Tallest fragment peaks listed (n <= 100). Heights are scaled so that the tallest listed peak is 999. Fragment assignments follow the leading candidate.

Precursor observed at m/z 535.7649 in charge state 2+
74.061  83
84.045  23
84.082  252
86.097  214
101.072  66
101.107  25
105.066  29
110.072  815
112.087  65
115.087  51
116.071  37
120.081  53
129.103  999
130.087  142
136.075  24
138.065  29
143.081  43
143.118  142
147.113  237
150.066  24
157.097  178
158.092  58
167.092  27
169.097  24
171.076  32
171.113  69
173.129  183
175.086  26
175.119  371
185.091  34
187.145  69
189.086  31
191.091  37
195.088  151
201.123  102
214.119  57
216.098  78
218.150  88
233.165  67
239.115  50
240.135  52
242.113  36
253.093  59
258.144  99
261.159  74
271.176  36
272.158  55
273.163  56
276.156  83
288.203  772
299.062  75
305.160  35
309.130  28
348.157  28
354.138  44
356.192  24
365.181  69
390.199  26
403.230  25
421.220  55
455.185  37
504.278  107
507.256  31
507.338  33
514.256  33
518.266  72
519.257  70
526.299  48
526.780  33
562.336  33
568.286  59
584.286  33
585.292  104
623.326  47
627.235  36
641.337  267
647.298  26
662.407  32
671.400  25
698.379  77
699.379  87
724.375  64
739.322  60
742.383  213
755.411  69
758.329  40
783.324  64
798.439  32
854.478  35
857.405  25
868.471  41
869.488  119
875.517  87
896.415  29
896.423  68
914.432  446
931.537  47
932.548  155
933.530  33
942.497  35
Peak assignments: y1+ +R = 175.119, y2+ +L = 288.203, y3+ +D = 403.230, y4+ +T = 504.278, y5+ +H = 641.337, y6+ +T = 742.383, y7+ +D = 857.405, y8+ +G = 914.432, y9++ +V = 507.256, b2+ +GV = 157.097, b3+ +G = 214.119, b8+ = 783.324, b9+ +L = 896.415, y1-NH3+ = 158.092, y2-NH3+ = 271.176, y5-H2O+ = 623.326, y6-H2O+ = 724.375, y8-H2O+ = 896.423, a2+ = 129.103, internal-TH = 239.115, internal-DTH = 354.138, internal-DTHT = 455.185, imm. T = 74.061, imm. L/I = 86.097, imm. H = 110.072, imm. R-NH3 = 112.087
Best match: GVGDTHTDLR
ID confidence: 99%
Other contenders: none in contention
Molecular formula: C43H71N15O17 | Calculated mass: 1069.5152 Da | Precursor error: +0.0 ppm | Cleavages seen: 9 of 9 | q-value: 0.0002 | Order not fixed by the main ion series: none

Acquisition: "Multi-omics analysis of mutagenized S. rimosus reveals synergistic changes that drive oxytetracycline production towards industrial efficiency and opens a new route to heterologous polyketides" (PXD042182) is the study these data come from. Source species: Streptomyces rimosus subsp. rimosus. The sample: material: cells. Digestion of the proteins employed trypsin. Acquired on Q Exactive HF. The software merged each recognised isotope cluster into one peak at charge 1.